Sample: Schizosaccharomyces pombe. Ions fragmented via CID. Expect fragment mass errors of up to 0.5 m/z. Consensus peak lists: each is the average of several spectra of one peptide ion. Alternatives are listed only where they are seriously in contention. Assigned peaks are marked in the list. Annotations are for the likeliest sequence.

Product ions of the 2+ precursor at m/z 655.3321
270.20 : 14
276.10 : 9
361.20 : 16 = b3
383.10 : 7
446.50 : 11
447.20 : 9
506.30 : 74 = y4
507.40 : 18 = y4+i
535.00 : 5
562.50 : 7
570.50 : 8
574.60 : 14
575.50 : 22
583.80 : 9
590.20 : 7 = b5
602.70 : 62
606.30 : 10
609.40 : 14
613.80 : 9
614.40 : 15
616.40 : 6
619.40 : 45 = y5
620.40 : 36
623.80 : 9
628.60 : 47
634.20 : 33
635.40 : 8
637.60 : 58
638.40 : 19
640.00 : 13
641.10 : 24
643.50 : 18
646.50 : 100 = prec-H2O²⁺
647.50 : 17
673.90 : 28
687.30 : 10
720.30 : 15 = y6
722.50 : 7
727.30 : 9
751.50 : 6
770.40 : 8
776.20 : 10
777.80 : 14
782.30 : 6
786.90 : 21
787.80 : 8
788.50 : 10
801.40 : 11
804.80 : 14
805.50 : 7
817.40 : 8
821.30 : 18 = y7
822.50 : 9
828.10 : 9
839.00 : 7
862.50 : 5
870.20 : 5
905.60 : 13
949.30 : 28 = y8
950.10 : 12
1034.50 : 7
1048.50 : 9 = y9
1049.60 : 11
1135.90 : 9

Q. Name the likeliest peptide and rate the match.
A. M(ox)NVQTTLPAYR (99%)

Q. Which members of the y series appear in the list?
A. y4, y5, y6, y7, y8 and y9.

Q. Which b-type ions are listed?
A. b3 and b5.

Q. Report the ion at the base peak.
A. m/z 646.50 is assigned as prec-H2O²⁺, that is, the whole peptide after loss of water.

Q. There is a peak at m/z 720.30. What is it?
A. m/z 720.30 is due to y6, that is, the last 6 residues (TLPAYR), charge 1+.